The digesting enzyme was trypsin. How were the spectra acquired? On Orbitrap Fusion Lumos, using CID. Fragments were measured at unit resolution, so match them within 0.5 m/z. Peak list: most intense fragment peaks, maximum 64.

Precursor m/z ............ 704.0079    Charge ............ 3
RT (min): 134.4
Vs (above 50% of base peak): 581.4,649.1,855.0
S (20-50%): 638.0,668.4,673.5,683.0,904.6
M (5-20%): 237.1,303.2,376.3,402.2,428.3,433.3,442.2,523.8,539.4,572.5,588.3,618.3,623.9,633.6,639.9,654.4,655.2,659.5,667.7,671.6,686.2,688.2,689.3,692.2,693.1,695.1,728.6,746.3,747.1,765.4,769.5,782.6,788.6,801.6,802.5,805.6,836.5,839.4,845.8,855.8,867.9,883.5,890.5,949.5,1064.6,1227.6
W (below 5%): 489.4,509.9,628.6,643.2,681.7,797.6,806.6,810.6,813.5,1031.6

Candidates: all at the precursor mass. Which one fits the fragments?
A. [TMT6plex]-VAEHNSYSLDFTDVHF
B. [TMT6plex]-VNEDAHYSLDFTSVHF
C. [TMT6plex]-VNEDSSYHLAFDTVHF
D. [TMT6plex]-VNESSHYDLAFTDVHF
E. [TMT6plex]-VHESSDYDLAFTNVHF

Choice D, [TMT6plex]-VNESSHYDLAFTDVHF.

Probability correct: 99%
Peak assignments: 303.2 is y2; 402.2 is y3; 442.2 is b6 2+; 523.8 is b7 2+ or y9-H2O 2+; 572.5 is b3 or b8-H2O 2+; 581.4 is b8 2+; 618.3 is y5; 638.0 is b9 2+; 649.1 is b15 3+; 659.5 is b4; 673.5 is b10 2+; 683.0 is y11 2+; 747.1 is b11 2+; 765.4 is y6; 797.6 is b12 2+; 836.5 is y7; 855.0 is b13 2+; 883.5 is b6; 904.6 is b14 2+; 949.5 is y8; 1064.6 is y9; 1227.6 is y10